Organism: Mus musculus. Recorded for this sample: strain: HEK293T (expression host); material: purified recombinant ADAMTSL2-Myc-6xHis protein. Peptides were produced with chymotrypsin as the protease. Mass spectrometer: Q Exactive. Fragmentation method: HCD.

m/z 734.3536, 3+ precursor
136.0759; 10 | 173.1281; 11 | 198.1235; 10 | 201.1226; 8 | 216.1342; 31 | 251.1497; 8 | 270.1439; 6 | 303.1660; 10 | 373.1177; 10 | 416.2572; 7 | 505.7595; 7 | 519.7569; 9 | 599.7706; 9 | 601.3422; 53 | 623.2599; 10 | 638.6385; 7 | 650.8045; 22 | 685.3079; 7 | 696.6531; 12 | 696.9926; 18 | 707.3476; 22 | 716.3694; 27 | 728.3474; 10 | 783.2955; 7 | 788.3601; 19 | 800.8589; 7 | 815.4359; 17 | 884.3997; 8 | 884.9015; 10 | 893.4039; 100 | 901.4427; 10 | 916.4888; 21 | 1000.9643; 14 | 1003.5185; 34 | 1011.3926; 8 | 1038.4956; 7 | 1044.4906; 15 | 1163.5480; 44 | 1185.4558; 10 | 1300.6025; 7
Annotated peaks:
a2: 173.1281
int. SK-H2O: 198.1235
b2: 201.1226
int. SK: 216.1342
int. LH: 251.1497
b3-H2O: 270.1439
int. SSK: 303.1660
int. PC(+57.02)D: 373.1177
b4: 416.2572
b9++: 519.7569
b10++: 599.7706
y5: 601.3422
int. PC(+57.02)DLH: 623.2599
y16+++: 638.6385
y11++: 650.8045
b12-NH3++: 685.3079
y18+++: 696.6531
y18+++ isotope: 696.9926
y12++: 707.3476
y6: 716.3694
prec-H2O+++: 728.3474
int. PC(+57.02)DLHC(+57.02): 783.2955
b7: 788.3601
b14++: 800.8589
y7: 815.4359
b16-H2O++: 884.3997
b16-H2O++ isotope: 884.9015
b16++: 893.4039
b8: 901.4427
y8: 916.4888
y17++: 1000.9643
y9: 1003.5185
b9: 1038.4956
y18++: 1044.4906
y10: 1163.5480
y11: 1300.6025
Plausible peptides:
* ISSKPC(+57.02)DLHC(+57.02)STVDGQRQL 99%
Modifications: carbamidomethylation on C6 and carbamidomethylation on C10
Molecular formula: C89H149N29O32S2
Calculated mass: 2200.0365 Da
Error: +1.1 ppm
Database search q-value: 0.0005
Protein: ADAMTS-like protein 2 (Adamtsl2, Q7TSK7)
Protein positions: 143-161
Measured neutral mass: 2200.039 Da